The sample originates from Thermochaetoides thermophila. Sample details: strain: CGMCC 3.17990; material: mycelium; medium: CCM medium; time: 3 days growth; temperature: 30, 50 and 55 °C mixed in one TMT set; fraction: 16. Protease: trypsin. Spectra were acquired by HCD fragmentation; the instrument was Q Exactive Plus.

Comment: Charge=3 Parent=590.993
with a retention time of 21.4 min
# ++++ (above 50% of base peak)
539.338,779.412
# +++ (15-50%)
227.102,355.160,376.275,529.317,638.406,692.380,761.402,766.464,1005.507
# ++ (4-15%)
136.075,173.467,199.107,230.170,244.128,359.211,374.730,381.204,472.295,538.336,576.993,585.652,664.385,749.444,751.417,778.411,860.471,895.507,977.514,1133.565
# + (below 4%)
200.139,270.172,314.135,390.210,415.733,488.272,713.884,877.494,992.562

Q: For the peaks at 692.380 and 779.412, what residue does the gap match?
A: Subtraction gives 87.032, which matches the residue mass of serine (S) (87.032).

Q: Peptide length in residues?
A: Peptide length = 11 residues.

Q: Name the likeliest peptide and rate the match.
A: {"(+229.16)-ELGYSPEQVYK(+229.16)": "very high"}

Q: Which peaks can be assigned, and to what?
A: 136.075 = imm. Y; 199.107 = PE-CO internal; 227.102 = PE internal; 230.170 = cleaved tag; 270.172 = y2++; 314.135 = SPE internal; 355.160 = PEQ internal; 359.211 = b1+; 376.275 = y1+; 472.295 = b2+; 488.272 = y6-NH3++; 529.317 = b3+; 539.338 = y2+; 638.406 = y3+; 664.385 = a4+; 692.380 = b4+; 749.444 = y4-NH3+; 751.417 = a5+; 761.402 = b5-H2O+; 766.464 = y4+; 779.412 = b5+; 877.494 = y5-H2O+; 895.507 = y5+; 977.514 = a7+; 992.562 = y6+; 1005.507 = b7+; 1133.565 = b8+

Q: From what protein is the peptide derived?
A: NADH-cytochrome b5 reductase (CTHT_0060350, G0SF05, Chaetomium thermophilum), residues 338 to 348.

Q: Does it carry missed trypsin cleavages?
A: No missed cleavages.

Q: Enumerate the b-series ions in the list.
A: b1, b2, b3, b4, b5, b7 and b8.

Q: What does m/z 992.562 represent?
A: Peak at m/z 992.562, assigned y6+: the last 6 residues (PEQVYK), charge 1+.